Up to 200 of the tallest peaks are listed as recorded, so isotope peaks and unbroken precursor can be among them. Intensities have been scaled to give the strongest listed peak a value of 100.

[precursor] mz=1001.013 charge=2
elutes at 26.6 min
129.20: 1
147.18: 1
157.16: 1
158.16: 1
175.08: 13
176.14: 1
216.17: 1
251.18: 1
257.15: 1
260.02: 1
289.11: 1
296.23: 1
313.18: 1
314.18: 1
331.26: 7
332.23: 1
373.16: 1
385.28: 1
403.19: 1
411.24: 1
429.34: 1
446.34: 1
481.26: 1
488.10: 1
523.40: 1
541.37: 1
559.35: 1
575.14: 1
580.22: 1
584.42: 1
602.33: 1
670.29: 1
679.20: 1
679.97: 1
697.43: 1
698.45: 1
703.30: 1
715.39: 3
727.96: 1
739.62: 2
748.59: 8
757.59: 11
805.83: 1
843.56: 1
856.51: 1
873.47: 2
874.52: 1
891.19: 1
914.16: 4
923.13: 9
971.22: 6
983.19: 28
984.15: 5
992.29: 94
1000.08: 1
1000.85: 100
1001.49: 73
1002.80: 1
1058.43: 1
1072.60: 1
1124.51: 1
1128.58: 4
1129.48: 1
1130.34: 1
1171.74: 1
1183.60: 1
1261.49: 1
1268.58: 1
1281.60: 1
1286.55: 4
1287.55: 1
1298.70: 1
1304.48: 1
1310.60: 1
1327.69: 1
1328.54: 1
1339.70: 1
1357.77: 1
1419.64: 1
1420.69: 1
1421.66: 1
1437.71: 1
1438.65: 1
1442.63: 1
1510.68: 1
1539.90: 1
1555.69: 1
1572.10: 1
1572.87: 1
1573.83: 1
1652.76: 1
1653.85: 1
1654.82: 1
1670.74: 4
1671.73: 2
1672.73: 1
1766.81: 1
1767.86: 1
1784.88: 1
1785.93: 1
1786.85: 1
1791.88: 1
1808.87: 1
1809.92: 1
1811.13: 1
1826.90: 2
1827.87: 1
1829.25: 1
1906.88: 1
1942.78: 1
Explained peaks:
175.08	y1 +R
331.26	y2 +R
715.39	y5 +RLD
757.59	y12++
1286.55	b11
1670.74	b14 +RLD
914.16	b15++ +R
748.59	y12-H2O++
992.29	prec-H2O++
1287.55	b11 isotope
1671.73	b14 isotope
Likeliest peptide: MQIDSKPEELDRLDRR
Assignment confidence: very likely, 90%
Chemical formula: C82H141N27O29S; Theoretical neutral mass: 2000.0109 Da; Bond coverage: 4 of 15; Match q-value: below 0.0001; Observed mass: 2000.011 Da

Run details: Proteins were subjected to digestion with trypsin. The spectra come from Orbitrap Fusion, and fragmentation was by HCD. Expect fragment mass errors of up to 0.5 m/z.